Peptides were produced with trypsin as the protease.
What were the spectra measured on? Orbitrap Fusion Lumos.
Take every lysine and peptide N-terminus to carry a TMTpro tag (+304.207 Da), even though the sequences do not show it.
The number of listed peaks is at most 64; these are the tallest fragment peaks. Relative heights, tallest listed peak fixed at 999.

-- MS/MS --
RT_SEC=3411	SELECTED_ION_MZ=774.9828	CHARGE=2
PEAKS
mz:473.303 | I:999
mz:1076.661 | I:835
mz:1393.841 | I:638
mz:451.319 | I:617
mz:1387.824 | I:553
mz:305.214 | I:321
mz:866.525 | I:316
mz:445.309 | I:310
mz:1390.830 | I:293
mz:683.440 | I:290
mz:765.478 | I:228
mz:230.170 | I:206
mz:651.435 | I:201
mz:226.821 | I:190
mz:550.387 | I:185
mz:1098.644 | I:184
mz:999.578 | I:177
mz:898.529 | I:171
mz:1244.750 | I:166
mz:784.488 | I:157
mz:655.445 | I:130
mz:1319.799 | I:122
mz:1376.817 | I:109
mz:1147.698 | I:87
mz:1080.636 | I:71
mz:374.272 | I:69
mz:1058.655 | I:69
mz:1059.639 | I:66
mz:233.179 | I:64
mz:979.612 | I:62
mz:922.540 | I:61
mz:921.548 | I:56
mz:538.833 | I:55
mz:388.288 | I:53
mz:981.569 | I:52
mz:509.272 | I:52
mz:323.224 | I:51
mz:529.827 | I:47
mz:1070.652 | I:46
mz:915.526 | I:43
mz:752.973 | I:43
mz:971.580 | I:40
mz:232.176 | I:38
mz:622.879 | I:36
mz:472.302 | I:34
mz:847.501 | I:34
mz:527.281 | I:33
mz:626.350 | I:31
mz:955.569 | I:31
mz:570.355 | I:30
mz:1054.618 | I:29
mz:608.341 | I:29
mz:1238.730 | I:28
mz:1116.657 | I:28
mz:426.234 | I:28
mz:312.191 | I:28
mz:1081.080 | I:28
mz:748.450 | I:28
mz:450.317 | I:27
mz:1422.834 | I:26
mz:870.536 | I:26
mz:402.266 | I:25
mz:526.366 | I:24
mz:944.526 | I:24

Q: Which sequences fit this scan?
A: PAPLTNTVK (confident, 99%)

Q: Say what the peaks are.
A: 451.319 = y1, 550.387 = y2, 651.435 = y3, 765.478 = y4, 866.525 = y5, 979.612 = y6, 1076.661 = y7, 538.833 = y7^2, 1147.698 = y8, 402.266 = b1, 473.303 = b2, 570.355 = b3, 683.440 = b4, 784.488 = b5, 898.529 = b6, 999.578 = b7, 1098.644 = b8, 748.450 = y4-17, 1058.655 = y7-18, 1059.639 = y7-17, 529.827 = y7-18^2, 981.569 = b7-18, 1080.636 = b8-18, 374.272 = a1, 445.309 = a2, 655.445 = a4, 870.536 = a6, 971.580 = a7, 1070.652 = a8, 312.191 = int(PLT), 426.234 = int(PLTN), 527.281 = int(PLTNT), 626.350 = int(PLTNTV), 305.214 = intact tag

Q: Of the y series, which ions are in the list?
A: y1, y2, y3, y4, y5, y6, y7 and y8.